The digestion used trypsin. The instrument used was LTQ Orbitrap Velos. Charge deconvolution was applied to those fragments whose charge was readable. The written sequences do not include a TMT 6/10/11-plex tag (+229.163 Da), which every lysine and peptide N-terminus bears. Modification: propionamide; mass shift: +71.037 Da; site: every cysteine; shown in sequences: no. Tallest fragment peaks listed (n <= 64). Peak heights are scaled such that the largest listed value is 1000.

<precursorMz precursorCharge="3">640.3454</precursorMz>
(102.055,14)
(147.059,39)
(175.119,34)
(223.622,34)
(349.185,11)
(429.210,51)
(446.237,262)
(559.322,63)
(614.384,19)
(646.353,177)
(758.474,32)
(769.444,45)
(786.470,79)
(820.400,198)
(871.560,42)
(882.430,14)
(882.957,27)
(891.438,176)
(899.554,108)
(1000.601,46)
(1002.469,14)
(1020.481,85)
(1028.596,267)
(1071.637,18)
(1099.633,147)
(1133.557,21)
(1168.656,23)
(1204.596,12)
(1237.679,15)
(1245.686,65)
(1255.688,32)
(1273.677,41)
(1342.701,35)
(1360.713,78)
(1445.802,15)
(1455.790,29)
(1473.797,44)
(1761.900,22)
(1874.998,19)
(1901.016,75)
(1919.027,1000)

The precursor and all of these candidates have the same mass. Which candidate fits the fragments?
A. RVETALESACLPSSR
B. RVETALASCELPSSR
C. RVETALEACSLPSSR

C, RVETALEACSLPSSR. Matching b and y ions: 15 for A, 13 for B and 19 for C.

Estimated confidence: 99%
Marked peaks: immonium E = 102.055 | y1 = 175.119 | y4 2+ = 223.622 | y3 = 349.185 | y4-NH3 = 429.210 | y4 = 446.237 | y5 = 559.322 | b3 = 614.384 | y6 = 646.353 | a5 = 758.474 | b5-NH3 = 769.444 | b5 = 786.470 | y7 = 820.400 | a6 = 871.560 | y8 = 891.438 | b6 = 899.554 | a7 = 1000.601 | y9-H2O = 1002.469 | y9 = 1020.481 | b7 = 1028.596 | a8 = 1071.637 | b8 = 1099.633 | y10 = 1133.557 | y11 = 1204.596 | a9 = 1245.686 | b9 = 1273.677 | b10-H2O = 1342.701 | b10 = 1360.713 | a11 = 1445.802 | b11-H2O = 1455.790 | b11 = 1473.797 | prec = 1919.027